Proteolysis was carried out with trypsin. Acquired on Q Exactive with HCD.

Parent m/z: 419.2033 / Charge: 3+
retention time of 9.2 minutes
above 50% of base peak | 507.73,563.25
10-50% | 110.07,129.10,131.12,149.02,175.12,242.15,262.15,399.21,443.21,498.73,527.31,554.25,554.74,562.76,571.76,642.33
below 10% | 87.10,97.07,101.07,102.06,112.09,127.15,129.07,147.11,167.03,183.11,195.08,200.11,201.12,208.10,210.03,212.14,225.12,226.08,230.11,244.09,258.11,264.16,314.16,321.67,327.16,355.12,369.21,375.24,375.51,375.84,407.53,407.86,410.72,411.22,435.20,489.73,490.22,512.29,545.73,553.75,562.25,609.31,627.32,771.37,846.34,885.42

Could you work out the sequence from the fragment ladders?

The precursor ion (m/z 419.2033, charge 3+) has a neutral mass of 1254.588 Da.

The y-ion series, read from the C-terminus, with a start of 19.018 (water plus a proton):
y1 175.12: +156.10 = R
y2 262.15: +87.03 = S
y3 399.21: +137.06 = H
y4 527.31: +128.10 = K
y5 642.33: +115.02 = D
y6 771.37: +129.04 = E
y7 885.42: +114.05 = N
Remaining mass between the last y ion and MH+: 370.18 = a stretch of undetermined residues

From these steps alone: <370.18>NEDKHSR.

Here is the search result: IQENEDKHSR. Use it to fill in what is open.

The gap of 370.18 is IQE, calculated 370.185.
Its calculated mass is 1254.595 Da, and the precursor gives 1254.588.

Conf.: 90%
Assignments: y_1 = 175.12, y_2 = 262.15, y_3 = 399.21, y_3 2+ = 200.11, y_4 = 527.31, y_4 2+ = 264.16, y_5 = 642.33, y_5 2+ = 321.67, y_6 = 771.37, y_7 = 885.42, y_7 2+ = 443.21, y_8 2+ = 507.73, y_9 2+ = 571.76, b_2 = 242.15, y_8-H2O 2+ = 498.73, y_9-H2O 2+ = 562.76, y_9-NH3 2+ = 563.25, b_2-NH3 = 225.12, internal EN-H2O = 226.08, internal QE-CO = 230.11, internal EN = 244.09, internal QE = 258.11, imm Q = 101.07, imm E = 102.06, imm H = 110.07, imm R-NH3 = 112.09